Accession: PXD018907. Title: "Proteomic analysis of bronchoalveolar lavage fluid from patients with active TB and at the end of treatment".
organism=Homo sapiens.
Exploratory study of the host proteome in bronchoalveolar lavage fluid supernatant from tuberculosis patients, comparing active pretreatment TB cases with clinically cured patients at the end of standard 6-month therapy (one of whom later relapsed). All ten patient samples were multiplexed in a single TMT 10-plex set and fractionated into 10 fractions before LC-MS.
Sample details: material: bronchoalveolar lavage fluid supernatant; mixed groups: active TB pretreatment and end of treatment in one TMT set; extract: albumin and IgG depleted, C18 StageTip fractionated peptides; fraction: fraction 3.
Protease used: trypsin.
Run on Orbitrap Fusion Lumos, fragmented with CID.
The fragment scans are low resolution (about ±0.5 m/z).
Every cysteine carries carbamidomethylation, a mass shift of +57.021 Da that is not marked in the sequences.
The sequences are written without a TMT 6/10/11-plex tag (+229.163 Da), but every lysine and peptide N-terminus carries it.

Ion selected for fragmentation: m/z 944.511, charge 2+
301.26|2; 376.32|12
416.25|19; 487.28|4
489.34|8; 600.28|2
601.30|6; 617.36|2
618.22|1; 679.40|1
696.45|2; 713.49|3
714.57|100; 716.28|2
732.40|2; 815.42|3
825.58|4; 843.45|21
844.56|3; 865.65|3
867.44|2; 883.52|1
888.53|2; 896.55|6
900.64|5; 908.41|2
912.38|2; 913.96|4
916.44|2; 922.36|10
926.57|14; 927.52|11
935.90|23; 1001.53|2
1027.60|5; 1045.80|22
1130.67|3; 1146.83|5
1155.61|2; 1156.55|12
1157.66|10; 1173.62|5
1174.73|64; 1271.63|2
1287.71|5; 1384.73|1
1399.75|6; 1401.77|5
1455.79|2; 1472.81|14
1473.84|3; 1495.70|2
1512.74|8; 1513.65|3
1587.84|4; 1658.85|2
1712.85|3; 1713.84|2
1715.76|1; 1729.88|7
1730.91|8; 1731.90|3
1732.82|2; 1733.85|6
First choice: ADANNQTTEPQLK
Confidence in the match: high, 99%
PTMs: only the fixed ones; Elemental formula: C74[13C]8H136N20[15N]2O28; Cleavages seen: 10 of 12; From protein: Neutrophil cytosol factor 2 (NCF2, P19878); Taxon: Homo sapiens
Assigned peaks:
301.26|2 = b1; 376.32|12 = y1
416.25|19 = b2; 487.28|4 = b3
489.34|8 = y2; 600.28|2 = unassigned
601.30|6 = b4; 617.36|2 = y3
618.22|1 = unassigned; 679.40|1 = unassigned
696.45|2 = y4-H2O; 713.49|3 = unassigned
714.57|100 = y4; 716.28|2 = unassigned
732.40|2 = unassigned; 815.42|3 = a6
825.58|4 = unassigned; 843.45|21 = b6 or y5
844.56|3 = unassigned; 865.65|3 = unassigned
867.44|2 = unassigned; 883.52|1 = unassigned
888.53|2 = unassigned; 896.55|6 = unassigned
900.64|5 = unassigned; 908.41|2 = unassigned
912.38|2 = unassigned; 913.96|4 = unassigned
916.44|2 = a7; 922.36|10 = unassigned
926.57|14 = y6-H2O or b7-H2O; 927.52|11 = unassigned
935.90|23 = unassigned; 1001.53|2 = unassigned
1027.60|5 = unassigned; 1045.80|22 = y7
1130.67|3 = unassigned; 1146.83|5 = unassigned
1155.61|2 = y8-H2O; 1156.55|12 = b9-H2O
1157.66|10 = b9-H2O isotope; 1173.62|5 = y8
1174.73|64 = b9; 1271.63|2 = b10
1287.71|5 = y9; 1384.73|1 = y10-NH3
1399.75|6 = b11; 1401.77|5 = y10
1455.79|2 = y11-NH3; 1472.81|14 = y11
1473.84|3 = y11 isotope; 1495.70|2 = b12-NH3
1512.74|8 = b12; 1513.65|3 = b12 isotope
1587.84|4 = y12; 1658.85|2 = unassigned
1712.85|3 = unassigned; 1713.84|2 = unassigned
1715.76|1 = unassigned; 1729.88|7 = unassigned
1730.91|8 = unassigned; 1731.90|3 = unassigned
1732.82|2 = unassigned; 1733.85|6 = unassigned